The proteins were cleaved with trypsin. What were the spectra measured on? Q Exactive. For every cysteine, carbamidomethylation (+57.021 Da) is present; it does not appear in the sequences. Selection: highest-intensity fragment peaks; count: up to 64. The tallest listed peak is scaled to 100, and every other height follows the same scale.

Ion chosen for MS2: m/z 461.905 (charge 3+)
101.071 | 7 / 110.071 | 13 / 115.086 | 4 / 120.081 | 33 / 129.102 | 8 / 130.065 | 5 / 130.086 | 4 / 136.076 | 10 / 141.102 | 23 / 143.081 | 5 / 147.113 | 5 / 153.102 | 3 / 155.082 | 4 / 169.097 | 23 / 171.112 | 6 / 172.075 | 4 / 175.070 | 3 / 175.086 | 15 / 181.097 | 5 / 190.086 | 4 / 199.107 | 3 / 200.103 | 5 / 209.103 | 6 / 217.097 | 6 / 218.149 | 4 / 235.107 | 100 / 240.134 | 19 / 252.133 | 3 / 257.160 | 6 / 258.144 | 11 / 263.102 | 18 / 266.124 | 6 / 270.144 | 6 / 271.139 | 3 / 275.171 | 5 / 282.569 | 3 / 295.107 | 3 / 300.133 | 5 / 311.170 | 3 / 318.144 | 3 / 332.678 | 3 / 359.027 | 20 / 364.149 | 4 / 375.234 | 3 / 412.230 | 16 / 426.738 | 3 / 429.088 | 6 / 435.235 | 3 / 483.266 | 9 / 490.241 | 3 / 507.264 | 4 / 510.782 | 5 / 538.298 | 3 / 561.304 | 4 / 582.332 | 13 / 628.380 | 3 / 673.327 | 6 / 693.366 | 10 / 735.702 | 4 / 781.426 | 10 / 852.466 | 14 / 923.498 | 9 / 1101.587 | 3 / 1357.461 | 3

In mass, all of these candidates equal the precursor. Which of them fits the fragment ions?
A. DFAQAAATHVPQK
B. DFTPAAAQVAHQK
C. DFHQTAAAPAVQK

Answer: B
Matched ions (b and y): 4 for A, 13 for B and 4 for C.

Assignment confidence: 0.99
Peak annotations: 101.07 = imm Q, 110.07 = imm H, 115.09 = internal AA-CO, 120.08 = imm F, 129.10 = y1-H2O, 130.09 = y1-NH3, 141.10 = internal PA-CO, 143.08 = internal AA, 147.11 = y1, 169.10 = internal PA, 171.11 = internal VA, 181.10 = internal TP-H2O, 199.11 = internal TP, 200.10 = internal AQ, 209.10 = internal AH, 235.11 = a2, 240.13 = internal PAA, 252.13 = internal TPA-H2O, 257.16 = y2-H2O, 258.14 = y2-NH3, 263.10 = b2, 266.12 = internal HQ, 270.14 = internal TPA, 271.14 = internal AAQ, 275.17 = y2, 311.17 = internal PAAA, 364.15 = b3, 412.23 = y3, 426.74 = y8^2+, 483.27 = y4, 510.78 = y10^2+, 538.30 = internal PAAAQV, 561.30 = y11^2+, 582.33 = y5, 693.37 = y6-NH3, 781.43 = y7, 852.47 = y8, 923.50 = y9